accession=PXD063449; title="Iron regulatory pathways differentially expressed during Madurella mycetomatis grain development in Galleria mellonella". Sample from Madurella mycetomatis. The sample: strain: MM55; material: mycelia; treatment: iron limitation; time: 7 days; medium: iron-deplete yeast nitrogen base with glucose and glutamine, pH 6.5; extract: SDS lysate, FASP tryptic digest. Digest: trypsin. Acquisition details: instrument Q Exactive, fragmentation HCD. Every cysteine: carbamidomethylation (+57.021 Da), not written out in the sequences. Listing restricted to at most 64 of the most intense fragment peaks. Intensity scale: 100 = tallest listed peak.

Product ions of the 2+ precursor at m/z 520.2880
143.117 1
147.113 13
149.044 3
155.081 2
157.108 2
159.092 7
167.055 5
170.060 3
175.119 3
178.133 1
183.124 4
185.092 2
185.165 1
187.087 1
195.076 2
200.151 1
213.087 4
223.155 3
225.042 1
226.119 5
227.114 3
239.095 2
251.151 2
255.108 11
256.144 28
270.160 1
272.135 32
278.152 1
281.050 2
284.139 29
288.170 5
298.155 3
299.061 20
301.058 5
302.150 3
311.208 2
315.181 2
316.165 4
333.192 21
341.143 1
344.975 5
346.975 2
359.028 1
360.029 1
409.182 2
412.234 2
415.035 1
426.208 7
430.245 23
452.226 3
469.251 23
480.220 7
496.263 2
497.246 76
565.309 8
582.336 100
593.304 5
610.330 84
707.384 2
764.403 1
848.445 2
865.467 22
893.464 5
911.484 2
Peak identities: 147.11 y1; 155.08 int. PG; 159.09 Imm-W; 185.09 int. DP-CO; 213.09 int. DP; 226.12 int. PGA; 255.11 b2-NH3; 256.14 int. PW-CO; 272.14 b2; 284.14 int. PW; 315.18 y2-H2O; 316.17 y2-NH3; 333.19 y2; 341.14 int. DPGA; 409.18 b4-NH3; 412.23 y3-H2O; 426.21 b4; 430.25 y3; 469.25 a5; 480.22 b5-NH3; 497.25 b5; 582.34 a6; 593.30 b6-NH3; 610.33 b6; 707.38 b7; 865.47 a8; 893.46 b8
Call: RDPGAIPWK (confident, 99%)
Modified residues: none
Chemical formula: C48H74N14O12
Cleavages seen: 6 of 8
From protein: Glyceraldehyde-3-phosphate dehydrogenase (MMYC01_202119, G0Z838)
Location: 79-87
Precursor neutral mass: 1038.561 Da
Order not fixed by the main ion series: R1-D2, P3-G4